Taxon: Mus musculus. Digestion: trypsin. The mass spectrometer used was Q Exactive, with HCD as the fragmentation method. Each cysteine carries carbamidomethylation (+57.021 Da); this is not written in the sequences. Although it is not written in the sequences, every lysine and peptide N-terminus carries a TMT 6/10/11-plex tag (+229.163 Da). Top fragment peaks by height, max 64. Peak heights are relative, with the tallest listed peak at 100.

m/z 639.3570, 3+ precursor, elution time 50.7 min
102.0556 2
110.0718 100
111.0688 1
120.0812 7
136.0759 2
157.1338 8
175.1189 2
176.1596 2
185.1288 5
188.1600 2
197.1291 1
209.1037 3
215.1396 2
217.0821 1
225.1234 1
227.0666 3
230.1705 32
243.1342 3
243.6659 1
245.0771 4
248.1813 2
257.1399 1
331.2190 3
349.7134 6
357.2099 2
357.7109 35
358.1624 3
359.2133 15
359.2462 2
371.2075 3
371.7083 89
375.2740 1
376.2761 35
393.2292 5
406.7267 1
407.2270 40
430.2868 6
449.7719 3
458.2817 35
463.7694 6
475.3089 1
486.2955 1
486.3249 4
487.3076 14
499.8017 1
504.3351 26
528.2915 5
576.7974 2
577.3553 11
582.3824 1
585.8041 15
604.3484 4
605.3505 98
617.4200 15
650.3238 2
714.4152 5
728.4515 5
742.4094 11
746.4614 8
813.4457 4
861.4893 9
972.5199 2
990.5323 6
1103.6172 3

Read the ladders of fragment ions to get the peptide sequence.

With m/z 639.3570 and charge 3+, the precursor has a neutral mass of 1915.049 Da.

y series, read from the C-terminus, starting from water plus a proton (19.018):
y1 376.2761: +357.2583 = K(+229.16)
y2 504.3351: +128.0590 = Q
y3 617.4200: +113.0849 = L/I
y4 746.4614: +129.0414 = E
y5 861.4893: +115.0279 = D
y6 990.5323: +129.0430 = E
y7 1103.6172: +113.0849 = L/I
Step from the last y ion to MH+: 812.44 = a gap of unknown composition

b series, reading in from the N-terminus, initial value a proton (1.007):
b1 359.2133: +358.2060 = E with the terminal +229.16
b2 458.2817: +99.0684 = V
b3 605.3505: +147.0688 = F
b4 742.4094: +137.0589 = H
b5 813.4457: +71.0363 = A

Match: EVFHALEDELQK, calculated mass 1915.046 Da. The mass differences alone cannot distinguish L from I.

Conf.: firm, 99%
Identified fragments:
| m/z | ion |
|---|---|
| 102.0556 | Imm-E |
| 110.0718 | Imm-H |
| 120.0812 | Imm-F |
| 157.1338 | internal AL-CO |
| 185.1288 | internal AL |
| 209.1037 | internal HA |
| 215.1396 | internal LE-CO |
| 217.0821 | internal ED-CO |
| 225.1234 | internal LE-H2O |
| 227.0666 | internal ED-H2O |
| 230.1705 | tag ion |
| 243.1342 | internal LE |
| 245.0771 | internal ED |
| 331.2190 | a1 |
| 358.1624 | internal LED |
| 359.2133 | b1 |
| 359.2462 | y1-NH3 |
| 371.7083 | b4^2 |
| 376.2761 | y1 |
| 407.2270 | b5^2 |
| 430.2868 | a2 |
| 458.2817 | b2 |
| 463.7694 | b6^2 |
| 486.3249 | y2-H2O |
| 487.3076 | y2-NH3 |
| 504.3351 | y2 |
| 528.2915 | b7^2 |
| 576.7974 | b8-H2O^2 |
| 577.3553 | a3 |
| 585.8041 | b8^2 |
| 605.3505 | b3 |
| 617.4200 | y3 |
| 650.3238 | b9^2 |
| 714.4152 | a4 |
| 728.4515 | y4-H2O |
| 742.4094 | b4 |
| 746.4614 | y4 |
| 813.4457 | b5 |
| 861.4893 | y5 |
| 972.5199 | y6-H2O |
| 990.5323 | y6 |
| 1103.6172 | y7 |